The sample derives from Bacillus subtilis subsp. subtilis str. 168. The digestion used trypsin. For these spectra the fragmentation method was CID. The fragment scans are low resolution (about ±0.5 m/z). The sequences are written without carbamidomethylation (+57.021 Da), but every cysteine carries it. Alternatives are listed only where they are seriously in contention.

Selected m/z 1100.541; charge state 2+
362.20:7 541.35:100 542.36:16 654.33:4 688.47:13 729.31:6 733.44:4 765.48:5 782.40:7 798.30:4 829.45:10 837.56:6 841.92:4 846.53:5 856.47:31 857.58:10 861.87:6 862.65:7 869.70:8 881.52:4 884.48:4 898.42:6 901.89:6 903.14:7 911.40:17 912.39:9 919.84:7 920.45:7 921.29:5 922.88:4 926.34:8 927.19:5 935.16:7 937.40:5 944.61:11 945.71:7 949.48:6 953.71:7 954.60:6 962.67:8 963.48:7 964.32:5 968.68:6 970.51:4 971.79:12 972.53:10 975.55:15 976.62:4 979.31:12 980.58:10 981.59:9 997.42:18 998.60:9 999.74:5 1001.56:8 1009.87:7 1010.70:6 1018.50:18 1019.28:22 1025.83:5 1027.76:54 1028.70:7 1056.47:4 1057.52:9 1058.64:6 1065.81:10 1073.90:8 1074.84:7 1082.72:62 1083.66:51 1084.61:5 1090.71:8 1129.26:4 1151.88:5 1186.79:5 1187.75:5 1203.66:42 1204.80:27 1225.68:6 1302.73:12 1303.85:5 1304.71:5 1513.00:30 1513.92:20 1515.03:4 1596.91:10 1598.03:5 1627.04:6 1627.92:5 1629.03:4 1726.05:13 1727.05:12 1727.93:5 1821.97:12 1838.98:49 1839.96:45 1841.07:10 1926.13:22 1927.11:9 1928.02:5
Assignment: TTENQNPLVLDKNEEISQQ (confidence 0.99)
Theoretical neutral mass: 2199.0655 Da | Cleavages seen: 13 of 18 | Protein match: Uncharacterized protein YceH (yceH, O34833)
Peak labels: 362.20 = y3, 688.47 = b6, 733.44 = y6, 829.45 = y7-H2O, 881.52 = b8-NH3, 898.42 = b8, 935.16 = y16²⁺, 975.55 = y8, 976.62 = y8+i, 980.58 = b9-NH3, 997.42 = b9, 998.60 = b9+i, 1027.76 = b18²⁺, 1090.71 = y9, 1203.66 = y10, 1204.80 = y10+i, 1225.68 = b11, 1302.73 = y11, 1303.85 = y11+i, 1513.00 = y13, 1513.92 = y13+i, 1596.91 = b14, 1598.03 = b14+i, 1627.04 = y14, 1627.92 = y14+i, 1726.05 = b15, 1727.05 = b15+i, 1821.97 = b16-NH3, 1838.98 = b16, 1839.96 = b16+i, 1926.13 = b17, 1927.11 = b17+i